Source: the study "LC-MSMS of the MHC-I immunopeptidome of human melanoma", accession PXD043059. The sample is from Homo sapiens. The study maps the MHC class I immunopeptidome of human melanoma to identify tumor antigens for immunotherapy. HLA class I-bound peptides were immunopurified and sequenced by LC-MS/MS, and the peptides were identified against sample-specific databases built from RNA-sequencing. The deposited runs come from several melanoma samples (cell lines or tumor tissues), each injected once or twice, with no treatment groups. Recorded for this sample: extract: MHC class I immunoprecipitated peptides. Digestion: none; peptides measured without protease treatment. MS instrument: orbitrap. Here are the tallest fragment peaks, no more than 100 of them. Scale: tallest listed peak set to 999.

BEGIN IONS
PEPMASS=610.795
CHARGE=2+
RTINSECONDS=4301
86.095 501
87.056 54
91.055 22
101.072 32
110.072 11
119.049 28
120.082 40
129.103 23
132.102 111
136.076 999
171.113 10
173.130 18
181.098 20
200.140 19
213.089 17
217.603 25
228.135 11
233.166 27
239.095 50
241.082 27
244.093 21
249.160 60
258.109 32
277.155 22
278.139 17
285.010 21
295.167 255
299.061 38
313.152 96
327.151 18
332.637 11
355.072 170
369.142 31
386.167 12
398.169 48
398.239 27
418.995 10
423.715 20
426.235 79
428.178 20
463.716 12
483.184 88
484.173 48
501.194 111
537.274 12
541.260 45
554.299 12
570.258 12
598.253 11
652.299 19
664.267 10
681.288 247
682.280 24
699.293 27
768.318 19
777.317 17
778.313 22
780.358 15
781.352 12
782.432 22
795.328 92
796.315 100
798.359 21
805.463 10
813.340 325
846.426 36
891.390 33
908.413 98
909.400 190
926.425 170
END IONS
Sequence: QEQDPTNLYI, 99%
Mods: none | Theoretical neutral mass: 1219.5721 Da | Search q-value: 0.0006 | Observed mass: 1219.575 Da
Interpreted peaks: 136.076 Imm-Y, 86.095 Imm-L/I, 813.340 b7, 295.167 y2, 681.288 b6-H2O, 909.400 b8-NH3, 926.425 b8, 132.102 y1, 501.194 b4, 796.315 b7-NH3, 908.413 b8-H2O, 313.152 internal-PTN, 795.328 b7-H2O, 483.184 b4-H2O, 426.235 internal-PTNL, 87.056 Imm-N, 484.173 b4-NH3, 101.072 a1, 258.109 b2, 369.142 b3-NH3, 241.082 b2-NH3, 699.293 b6, 682.280 b6-NH3, 277.155 y2-H2O, 244.093 internal-QD, 428.178 internal-DPTN, 200.140 internal-NL-CO, 213.089 internal-DP, 386.167 b3, 228.135 internal-NL, 598.253 b5